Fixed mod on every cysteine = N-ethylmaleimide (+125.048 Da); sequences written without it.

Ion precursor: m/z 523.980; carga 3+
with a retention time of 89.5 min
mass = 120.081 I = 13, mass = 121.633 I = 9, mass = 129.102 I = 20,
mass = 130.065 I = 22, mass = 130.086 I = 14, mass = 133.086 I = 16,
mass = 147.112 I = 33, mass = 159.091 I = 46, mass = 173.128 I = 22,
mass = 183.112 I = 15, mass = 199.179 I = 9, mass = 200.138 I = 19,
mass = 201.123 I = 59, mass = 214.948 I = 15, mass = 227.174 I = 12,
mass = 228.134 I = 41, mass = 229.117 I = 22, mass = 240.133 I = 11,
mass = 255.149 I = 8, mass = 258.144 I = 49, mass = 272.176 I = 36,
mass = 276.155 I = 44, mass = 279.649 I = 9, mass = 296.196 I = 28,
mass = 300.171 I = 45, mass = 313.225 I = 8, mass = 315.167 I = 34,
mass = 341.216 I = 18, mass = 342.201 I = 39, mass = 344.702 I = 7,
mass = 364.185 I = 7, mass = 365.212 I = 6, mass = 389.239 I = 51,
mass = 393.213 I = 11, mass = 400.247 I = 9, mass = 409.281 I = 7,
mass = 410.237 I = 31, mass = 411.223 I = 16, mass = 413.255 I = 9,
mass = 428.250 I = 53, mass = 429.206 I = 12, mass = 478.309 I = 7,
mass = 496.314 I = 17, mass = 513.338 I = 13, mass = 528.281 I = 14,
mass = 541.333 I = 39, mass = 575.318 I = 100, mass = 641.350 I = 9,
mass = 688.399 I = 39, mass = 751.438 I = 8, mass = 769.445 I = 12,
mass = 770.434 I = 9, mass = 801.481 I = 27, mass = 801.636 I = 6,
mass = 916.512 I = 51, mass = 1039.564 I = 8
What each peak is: y4 = 575.32; b2 = 201.12; b4 = 428.25; y7 = 916.51; y3 = 389.24; y2-H2O = 258.14; imm. W = 159.09; internal-IW = 300.17; y2 = 276.16; internal-LN = 228.13; b5 = 541.33; internal-LLD = 342.20; y5 = 688.40; internal-IW-CO = 272.18; internal-SLN = 315.17; y1 = 147.11; b4-H2O = 410.24; b3-H2O = 296.20; y6 = 801.48; internal-LD = 229.12; a2 = 173.13; y1-H2O = 129.10; internal-LN-CO = 200.14; internal-LNL = 341.22; b4-NH3 = 411.22; b2-H2O = 183.11; internal-DLIW = 528.28; y1-NH3 = 130.09; a5 = 513.34; b7 = 769.45; internal-LL = 227.17; internal-LL-CO = 199.18; y4-NH3^2 = 279.65; internal-LIW = 413.26; b7-H2O = 751.44; y5^2 = 344.70
Putative IDs: {"LSLNLLDLIWLEK": 0.99}
Modified residues: none; Chemical formula: C75H124N16O20; Monoisotopic mass: 1568.9178 Da; Intensity explained: 84%; Cleavages seen: 10 of 12; Residues the ladder does not order: L1-S2, L3-N4

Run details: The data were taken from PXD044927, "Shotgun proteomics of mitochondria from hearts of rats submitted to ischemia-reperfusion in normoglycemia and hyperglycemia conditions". The sample originates from Rattus norvegicus. Experimental condition: material: cardiac mitochondria; treatment: ex vivo ischemia-reperfusion; medium: hyperglycemic Krebs-Henseleit buffer. Proteins were cut into peptides with trypsin. Measurements were performed with Q Exactive HF as the instrument.